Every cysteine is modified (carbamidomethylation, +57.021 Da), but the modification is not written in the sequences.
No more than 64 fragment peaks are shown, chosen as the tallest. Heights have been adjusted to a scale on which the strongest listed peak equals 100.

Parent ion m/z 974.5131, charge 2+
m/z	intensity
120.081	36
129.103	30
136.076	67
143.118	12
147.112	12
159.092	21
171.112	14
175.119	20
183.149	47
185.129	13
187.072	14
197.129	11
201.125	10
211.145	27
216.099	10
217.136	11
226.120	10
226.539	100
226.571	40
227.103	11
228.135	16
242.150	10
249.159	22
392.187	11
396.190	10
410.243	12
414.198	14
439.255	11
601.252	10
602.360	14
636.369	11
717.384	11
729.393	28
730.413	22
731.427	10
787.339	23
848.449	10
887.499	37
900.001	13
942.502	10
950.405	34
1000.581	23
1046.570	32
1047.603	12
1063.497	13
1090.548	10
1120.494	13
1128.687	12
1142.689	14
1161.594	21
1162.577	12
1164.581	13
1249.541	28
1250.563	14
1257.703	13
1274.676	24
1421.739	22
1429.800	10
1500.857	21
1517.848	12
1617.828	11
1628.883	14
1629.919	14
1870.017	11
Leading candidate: EGINIFLDGFIPTENLR 0.99
Chemical formula: C89H138N22O27
Theoretical neutral mass: 1947.0102 Da
Precursor error: +0.8 ppm
Share of listed intensity explained: 18%
Bond coverage: 8 of 16
Peak labels:
ion	m/z
y1	175.12
y6	729.39
y9	1046.57
y10	1161.59
y11	1274.68
y12	1421.74
b2	187.07
b4	414.20
b4-H2O	396.19
imm F	120.08

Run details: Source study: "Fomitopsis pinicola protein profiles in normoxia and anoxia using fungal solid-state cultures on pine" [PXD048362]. The biological source of the sample is Fomitopsis pinicola. Protease used: trypsin. Mass spectrometer: Orbitrap Exploris 480.